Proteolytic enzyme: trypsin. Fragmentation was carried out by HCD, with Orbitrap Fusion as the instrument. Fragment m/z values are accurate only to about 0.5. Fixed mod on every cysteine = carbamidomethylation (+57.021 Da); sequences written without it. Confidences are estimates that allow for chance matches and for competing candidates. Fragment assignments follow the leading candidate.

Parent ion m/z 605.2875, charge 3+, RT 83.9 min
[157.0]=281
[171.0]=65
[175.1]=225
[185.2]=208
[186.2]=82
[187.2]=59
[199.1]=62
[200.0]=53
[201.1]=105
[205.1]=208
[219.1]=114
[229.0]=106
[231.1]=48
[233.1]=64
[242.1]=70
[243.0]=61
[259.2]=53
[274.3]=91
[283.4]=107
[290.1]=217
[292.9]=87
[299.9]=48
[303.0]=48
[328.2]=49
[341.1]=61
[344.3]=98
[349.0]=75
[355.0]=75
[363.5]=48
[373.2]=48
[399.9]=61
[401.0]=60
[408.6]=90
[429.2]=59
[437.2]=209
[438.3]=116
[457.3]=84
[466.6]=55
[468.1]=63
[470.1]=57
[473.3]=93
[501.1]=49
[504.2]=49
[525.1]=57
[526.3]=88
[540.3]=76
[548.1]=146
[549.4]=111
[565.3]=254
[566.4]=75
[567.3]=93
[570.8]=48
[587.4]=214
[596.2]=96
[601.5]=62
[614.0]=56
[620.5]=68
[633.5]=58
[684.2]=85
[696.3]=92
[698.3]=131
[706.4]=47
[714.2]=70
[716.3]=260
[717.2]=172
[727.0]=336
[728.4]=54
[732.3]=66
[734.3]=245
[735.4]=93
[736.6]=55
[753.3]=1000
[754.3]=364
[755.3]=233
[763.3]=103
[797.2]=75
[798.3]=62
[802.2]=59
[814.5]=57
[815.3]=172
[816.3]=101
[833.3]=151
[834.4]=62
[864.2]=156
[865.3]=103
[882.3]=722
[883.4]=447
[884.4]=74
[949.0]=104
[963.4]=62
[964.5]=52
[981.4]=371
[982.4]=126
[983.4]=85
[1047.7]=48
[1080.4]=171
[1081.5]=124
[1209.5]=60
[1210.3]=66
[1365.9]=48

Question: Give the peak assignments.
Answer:
753.3 → y6
882.3 → y7
883.4 → y7 isotope
981.4 → y8
754.3 → y6 isotope
157.0 → y1-18
716.3 → b7-18
565.3 → y4
734.3 → b7
175.1 → y1
290.1 → y2 or b3
437.2 → y3
205.1 → a2
815.3 → b8-18
1080.4 → y9
833.3 → b8
982.4 → y8 isotope
1081.5 → y9 isotope
219.1 → y3(2+)
763.3 → y13(2+) or b14(2+)
816.3 → b8-18 isotope
596.2 → y10-18(2+)
735.4 → b7 isotope
696.3 → y5
566.4 → y4 isotope
233.1 → b2
963.4 → y8-18
834.4 → b8 isotope
1209.5 → y10

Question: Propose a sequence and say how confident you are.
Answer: TMGTTLEVVEGMQFDR (secure, 99%)

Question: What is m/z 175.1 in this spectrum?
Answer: The peak at m/z 175.1 is y1: the last residue (R), charge 1+.

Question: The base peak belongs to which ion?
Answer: m/z: 753.3 | Ion: y6 | Description: the last 6 residues (GMQFDR), charge 1+

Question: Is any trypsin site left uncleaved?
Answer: Missed sites: 0.

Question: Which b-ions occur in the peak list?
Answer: b2, b7 and b8.